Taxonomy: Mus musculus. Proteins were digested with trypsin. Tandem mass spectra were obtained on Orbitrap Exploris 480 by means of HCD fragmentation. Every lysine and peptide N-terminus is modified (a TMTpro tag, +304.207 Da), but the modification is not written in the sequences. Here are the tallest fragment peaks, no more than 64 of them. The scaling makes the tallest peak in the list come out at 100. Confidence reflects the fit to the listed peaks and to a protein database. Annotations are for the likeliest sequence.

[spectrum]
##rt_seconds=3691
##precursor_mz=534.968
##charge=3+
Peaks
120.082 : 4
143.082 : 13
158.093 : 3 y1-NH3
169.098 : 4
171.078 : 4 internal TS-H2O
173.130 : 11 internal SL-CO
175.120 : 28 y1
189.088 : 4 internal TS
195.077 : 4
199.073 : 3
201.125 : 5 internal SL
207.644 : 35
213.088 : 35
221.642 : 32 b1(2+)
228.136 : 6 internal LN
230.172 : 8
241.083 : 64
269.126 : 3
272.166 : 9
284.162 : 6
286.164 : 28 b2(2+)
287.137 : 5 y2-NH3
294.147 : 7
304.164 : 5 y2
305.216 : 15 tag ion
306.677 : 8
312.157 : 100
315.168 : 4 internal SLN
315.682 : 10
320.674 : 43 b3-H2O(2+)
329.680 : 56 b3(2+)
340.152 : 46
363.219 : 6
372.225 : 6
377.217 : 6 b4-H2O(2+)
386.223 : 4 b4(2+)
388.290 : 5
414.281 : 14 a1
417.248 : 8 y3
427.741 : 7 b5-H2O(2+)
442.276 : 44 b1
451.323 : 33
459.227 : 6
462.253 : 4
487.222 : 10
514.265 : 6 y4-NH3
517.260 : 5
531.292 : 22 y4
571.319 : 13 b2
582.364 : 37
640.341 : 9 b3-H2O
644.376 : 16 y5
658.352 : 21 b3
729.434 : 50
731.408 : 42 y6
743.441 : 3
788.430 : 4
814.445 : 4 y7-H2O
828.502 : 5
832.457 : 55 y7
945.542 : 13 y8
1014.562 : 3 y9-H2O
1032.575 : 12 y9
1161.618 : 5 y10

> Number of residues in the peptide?
11 amino acid residues.

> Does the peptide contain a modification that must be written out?
No modifications to list.

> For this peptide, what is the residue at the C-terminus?
That is arginine (R).

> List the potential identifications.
{"HESLTSLNLER": 0.99}

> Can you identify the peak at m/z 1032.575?
The signal at m/z 1032.575 corresponds to y9, namely the last 9 residues (SLTSLNLER), charge 1+.